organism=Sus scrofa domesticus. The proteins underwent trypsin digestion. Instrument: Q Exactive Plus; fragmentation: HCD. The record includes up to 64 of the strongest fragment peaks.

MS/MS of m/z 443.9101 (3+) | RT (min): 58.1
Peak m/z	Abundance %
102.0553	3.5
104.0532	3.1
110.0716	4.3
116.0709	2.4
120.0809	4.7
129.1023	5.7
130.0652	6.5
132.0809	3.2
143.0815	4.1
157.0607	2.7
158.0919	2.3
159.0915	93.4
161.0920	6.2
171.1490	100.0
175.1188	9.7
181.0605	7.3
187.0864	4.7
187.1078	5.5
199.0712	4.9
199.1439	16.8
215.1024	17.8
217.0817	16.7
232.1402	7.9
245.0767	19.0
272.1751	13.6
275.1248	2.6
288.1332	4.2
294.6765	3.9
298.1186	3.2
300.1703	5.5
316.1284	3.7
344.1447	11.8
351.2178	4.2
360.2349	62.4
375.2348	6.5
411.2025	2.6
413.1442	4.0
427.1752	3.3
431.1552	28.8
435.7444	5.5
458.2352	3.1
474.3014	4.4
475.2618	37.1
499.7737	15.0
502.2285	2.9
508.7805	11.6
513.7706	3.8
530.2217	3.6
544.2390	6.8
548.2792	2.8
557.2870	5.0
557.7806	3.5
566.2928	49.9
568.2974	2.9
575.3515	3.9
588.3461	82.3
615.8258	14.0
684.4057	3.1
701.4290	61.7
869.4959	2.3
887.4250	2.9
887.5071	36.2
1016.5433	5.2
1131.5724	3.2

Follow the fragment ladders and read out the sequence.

Precursor m/z 443.9101 at 3+ works out to 1328.708 Da neutral mass.

The y-ion series, read from the C-terminus, with a start of 19.018 (water plus a proton):
y1 175.1188: +156.1010 = R
y2 232.1402: +57.0214 = G
y3 360.2349: +128.0947 = K
y4 475.2618: +115.0269 = D
y5 588.3461: +113.0843 = L/I
y6 701.4290: +113.0829 = L/I
y7 887.5071: +186.0781 = W
y8 1016.5433: +129.0362 = E
y9 1131.5724: +115.0291 = D
From the final y ion to the full peptide (MH+): 198.14 = a mass that would fit V + V

Partial sequence: [198.14 Da]DEWLLDKGR. L = Leu or Ile.

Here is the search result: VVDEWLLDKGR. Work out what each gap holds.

The gap of 198.14 is VV, calculated 198.137.
The whole peptide comes to 1328.709 Da, against 1328.708 measured.

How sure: high
Fragment ions:
mz,ion
175.1188,y1+
232.1402,y2+
360.2349,y3+
475.2618,y4+
588.3461,y5+
294.6765,y5++
701.4290,y6+
351.2178,y6++
887.5071,y7+
1016.5433,y8+
508.7805,y8++
1131.5724,y9+
566.2928,y9++
615.8258,y10++
199.1439,b2+
158.0919,y1-NH3+
458.2352,y4-NH3+
684.4057,y6-NH3+
869.4959,y7-H2O+
435.7444,y7-NH3++
499.7737,y8-H2O++
557.2870,y9-H2O++
557.7806,y9-NH3++
171.1490,a2+
187.1078,int. VD-CO
215.1024,int. VD
217.0817,int. DE-CO
245.0767,int. DE
272.1751,int. WL-CO
288.1332,int. EW-CO
298.1186,int. EW-H2O
300.1703,int. WL
316.1284,int. EW
344.1447,int. VDE
413.1442,int. DEW-H2O
431.1552,int. DEW
530.2217,int. VDEW
544.2390,int. DEWL
102.0553,immonium E
159.0915,immonium W